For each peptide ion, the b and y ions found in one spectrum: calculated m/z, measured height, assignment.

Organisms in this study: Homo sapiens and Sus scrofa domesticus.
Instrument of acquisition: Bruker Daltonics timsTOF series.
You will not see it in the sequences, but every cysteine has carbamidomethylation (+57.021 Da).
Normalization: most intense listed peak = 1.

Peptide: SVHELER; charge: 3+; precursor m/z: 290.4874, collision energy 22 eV
productMz 304.162 | int 0.30 | annotation y2
productMz 324.167 | int 0.58 | annotation b3
productMz 342.177 | int 0.60 | annotation y5++
productMz 417.246 | int 0.36 | annotation y3
productMz 546.288 | int 1.00 | annotation y4
productMz 683.347 | int 0.23 | annotation y5
productMz 695.336 | int 0.05 | annotation b6

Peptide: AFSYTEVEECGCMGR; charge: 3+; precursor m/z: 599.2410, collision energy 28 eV
productMz 219.113 | int 0.51 | annotation b2
productMz 290.620 | int 0.44 | annotation y5++
productMz 306.145 | int 0.66 | annotation b3
productMz 363.181 | int 0.69 | annotation y3
productMz 370.635 | int 0.34 | annotation y6++
productMz 469.208 | int 0.30 | annotation b4
productMz 523.212 | int 0.39 | annotation y4
productMz 570.256 | int 0.54 | annotation b5
productMz 580.233 | int 1.00 | annotation y5
productMz 699.298 | int 0.25 | annotation b6
productMz 740.264 | int 0.92 | annotation y6
productMz 798.367 | int 0.25 | annotation b7
productMz 869.306 | int 0.61 | annotation y7
productMz 927.409 | int 0.53 | annotation b8
productMz 998.349 | int 0.48 | annotation y8
productMz 1327.508 | int 0.24 | annotation y11

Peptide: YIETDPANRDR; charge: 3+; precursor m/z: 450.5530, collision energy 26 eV
productMz 364.694 | int 0.60 | annotation y6++
productMz 406.197 | int 0.32 | annotation b3
productMz 472.731 | int 0.25 | annotation y8++
productMz 537.252 | int 1.00 | annotation y9++
productMz 593.794 | int 0.21 | annotation y10++
productMz 728.380 | int 0.23 | annotation y6
productMz 843.407 | int 0.18 | annotation y7